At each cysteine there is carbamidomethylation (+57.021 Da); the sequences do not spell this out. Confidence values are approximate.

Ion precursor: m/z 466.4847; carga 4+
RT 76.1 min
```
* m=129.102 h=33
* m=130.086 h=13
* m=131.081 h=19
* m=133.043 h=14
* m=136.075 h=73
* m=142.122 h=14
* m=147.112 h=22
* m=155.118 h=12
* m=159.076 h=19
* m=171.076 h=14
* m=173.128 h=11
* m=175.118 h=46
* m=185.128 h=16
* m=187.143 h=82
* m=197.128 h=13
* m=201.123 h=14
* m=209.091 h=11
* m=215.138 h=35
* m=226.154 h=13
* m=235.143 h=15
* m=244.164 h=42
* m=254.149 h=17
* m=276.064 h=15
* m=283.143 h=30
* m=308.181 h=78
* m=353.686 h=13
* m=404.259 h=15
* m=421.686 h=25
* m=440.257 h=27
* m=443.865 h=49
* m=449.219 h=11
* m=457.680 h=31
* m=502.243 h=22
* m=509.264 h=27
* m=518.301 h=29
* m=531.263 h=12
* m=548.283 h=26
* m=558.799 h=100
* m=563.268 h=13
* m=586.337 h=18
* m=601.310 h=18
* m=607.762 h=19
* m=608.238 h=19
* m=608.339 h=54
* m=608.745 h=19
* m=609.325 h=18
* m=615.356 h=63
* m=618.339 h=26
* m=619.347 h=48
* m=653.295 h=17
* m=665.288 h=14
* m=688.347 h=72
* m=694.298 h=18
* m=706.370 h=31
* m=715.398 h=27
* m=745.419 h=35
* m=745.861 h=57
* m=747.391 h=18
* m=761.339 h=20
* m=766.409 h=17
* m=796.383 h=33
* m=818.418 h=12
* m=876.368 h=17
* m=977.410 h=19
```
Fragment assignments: y9++ (558.799), y5++ (308.181), y11++ (688.347), y5 (615.356), y12++ (745.861), y10++ (608.339), y1 (175.118), a3 (244.164), y13++ (796.383), y4 (518.301), y8++ (509.264), internal VMRD (502.243), a2 (131.081), b2 (159.076), b3-H2O (254.149), y3 (404.259), immonium C(cam) (133.043), y13+++ (531.263)
Suggested sequence: GTLTDCVVMRDPNTKR
P(correct): 0.99
Other candidates: n/a
Chemical formula: C75H131N25O26S2; Theoretical neutral mass: 1861.9139 Da; Error: -2.2 ppm; Precursor neutral mass: 1861.910 Da

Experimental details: Origin (species): Homo sapiens. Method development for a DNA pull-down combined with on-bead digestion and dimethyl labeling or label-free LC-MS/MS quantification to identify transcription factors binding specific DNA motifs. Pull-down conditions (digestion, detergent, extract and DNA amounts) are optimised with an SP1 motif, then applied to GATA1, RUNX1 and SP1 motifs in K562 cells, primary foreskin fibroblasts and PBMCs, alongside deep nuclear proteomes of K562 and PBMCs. Recorded for this sample: strain: K562; treatment: none (nuclear proteome); extract: nuclear extract, FASP digest; method: label-free, UPS2 spike-in. Ion dissociation was performed by HCD.